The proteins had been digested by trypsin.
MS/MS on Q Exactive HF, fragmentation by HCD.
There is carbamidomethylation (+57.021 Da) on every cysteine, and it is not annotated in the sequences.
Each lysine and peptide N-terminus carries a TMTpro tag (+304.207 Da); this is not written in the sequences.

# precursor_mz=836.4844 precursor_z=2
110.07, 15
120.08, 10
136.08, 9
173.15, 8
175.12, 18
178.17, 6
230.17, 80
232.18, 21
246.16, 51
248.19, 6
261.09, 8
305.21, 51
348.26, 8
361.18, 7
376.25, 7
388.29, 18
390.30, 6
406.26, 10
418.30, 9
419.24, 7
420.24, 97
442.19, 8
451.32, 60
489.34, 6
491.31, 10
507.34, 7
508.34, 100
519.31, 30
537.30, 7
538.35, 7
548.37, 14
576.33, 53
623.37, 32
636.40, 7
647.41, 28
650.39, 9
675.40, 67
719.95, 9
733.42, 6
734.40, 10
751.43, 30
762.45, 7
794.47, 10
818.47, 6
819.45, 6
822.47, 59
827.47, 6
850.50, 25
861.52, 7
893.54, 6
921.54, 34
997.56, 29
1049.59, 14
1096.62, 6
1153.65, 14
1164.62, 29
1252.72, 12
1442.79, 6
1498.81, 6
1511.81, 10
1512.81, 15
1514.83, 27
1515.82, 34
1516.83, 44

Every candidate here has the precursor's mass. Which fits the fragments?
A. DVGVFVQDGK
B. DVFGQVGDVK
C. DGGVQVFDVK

The answer is DVGVFVQDGK, option A.

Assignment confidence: confident
Annotation:
451.32	y1 +K
508.34	y2 +G
623.37	y3 +D
751.43	y4 +Q
850.50	y5 +V
997.56	y6 +F
1153.65	y8 +GV
1252.72	y9 +V
420.24	b1 +D
519.31	b2 +V
576.33	b3 +G
675.40	b4 +V
822.47	b5 +F
921.54	b6 +V
1049.59	b7 +Q
1164.62	b8 +D
733.42	y4-H2O
734.40	y4-NH3
491.31	a2
647.41	a4
794.47	a5
893.54	a6
827.47	prec-H2O²⁺
120.08	imm. F
305.21	cleaved tag